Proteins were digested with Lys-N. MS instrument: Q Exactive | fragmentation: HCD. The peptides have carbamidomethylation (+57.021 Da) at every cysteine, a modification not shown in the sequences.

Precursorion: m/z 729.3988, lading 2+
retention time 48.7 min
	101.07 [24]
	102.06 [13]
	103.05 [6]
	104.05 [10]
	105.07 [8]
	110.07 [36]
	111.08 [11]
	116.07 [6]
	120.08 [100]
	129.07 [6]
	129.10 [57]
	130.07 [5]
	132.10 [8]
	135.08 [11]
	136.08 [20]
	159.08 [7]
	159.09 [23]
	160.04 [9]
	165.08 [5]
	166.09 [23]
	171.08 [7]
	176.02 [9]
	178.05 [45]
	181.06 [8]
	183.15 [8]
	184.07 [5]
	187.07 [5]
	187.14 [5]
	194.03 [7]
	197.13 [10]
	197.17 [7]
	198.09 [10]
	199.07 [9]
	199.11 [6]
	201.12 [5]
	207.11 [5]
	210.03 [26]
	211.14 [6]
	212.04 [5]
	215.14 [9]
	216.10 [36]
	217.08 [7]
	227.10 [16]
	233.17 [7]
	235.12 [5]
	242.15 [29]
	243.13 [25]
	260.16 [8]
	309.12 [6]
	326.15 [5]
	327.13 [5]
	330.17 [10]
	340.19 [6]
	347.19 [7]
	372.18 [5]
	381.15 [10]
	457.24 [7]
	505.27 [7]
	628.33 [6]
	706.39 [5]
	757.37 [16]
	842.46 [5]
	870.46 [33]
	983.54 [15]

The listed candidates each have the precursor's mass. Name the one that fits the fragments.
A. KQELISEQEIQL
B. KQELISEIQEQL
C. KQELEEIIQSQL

C, sequence KQELEEIIQSQL.

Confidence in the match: high
Matched peaks: 101.07 -> Q immonium, 102.06 -> E immonium, 132.10 -> y1, 242.15 -> y2-H2O, 243.13 -> y2-NH3, 260.16 -> y2, 330.17 -> y3-NH3, 347.19 -> y3, 457.24 -> y4-H2O, 628.33 -> b5, 757.37 -> b6, 842.46 -> a7, 870.46 -> b7, 983.54 -> b8